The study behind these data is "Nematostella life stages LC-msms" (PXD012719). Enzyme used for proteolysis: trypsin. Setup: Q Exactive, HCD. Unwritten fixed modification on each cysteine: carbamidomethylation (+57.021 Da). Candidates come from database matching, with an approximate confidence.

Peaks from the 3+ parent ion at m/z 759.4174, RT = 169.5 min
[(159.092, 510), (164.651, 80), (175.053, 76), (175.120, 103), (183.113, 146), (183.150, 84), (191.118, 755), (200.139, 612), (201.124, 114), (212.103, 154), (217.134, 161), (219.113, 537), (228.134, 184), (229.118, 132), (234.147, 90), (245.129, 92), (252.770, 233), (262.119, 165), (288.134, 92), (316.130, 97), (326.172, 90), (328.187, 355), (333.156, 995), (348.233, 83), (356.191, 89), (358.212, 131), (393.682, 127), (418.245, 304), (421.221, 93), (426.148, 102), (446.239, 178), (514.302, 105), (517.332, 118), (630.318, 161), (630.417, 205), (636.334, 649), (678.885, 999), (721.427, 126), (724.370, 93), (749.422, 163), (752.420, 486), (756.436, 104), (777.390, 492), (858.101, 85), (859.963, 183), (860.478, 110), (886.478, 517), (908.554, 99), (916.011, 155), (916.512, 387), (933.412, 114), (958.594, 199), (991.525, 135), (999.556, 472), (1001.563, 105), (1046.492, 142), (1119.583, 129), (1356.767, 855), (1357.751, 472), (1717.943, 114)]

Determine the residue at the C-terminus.
K (lysine).

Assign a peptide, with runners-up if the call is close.
* AFNILDVFPFLIHLPFSASK [99%]

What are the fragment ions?
191.12 is a2, 200.14 is int NI-CO, 201.12 is int LD-CO, 217.13 is int FP-CO, 219.11 is b2, 228.13 is int NI, 229.12 is int LD, 234.15 is y2, 245.13 is int FP, 262.12 is int FN, 316.13 is b3-NH3, 328.19 is int LDV, 333.16 is b3, 358.21 is int PFL, 418.25 is a4, 446.24 is b4, 636.33 is y6, 678.89 is y12^2, 749.42 is y7, 752.42 is y13^2, 860.48 is b15-H2O^2, 886.48 is y8, 916.01 is y16^2, 999.56 is y9, 1356.77 is y12, 1717.94 is y15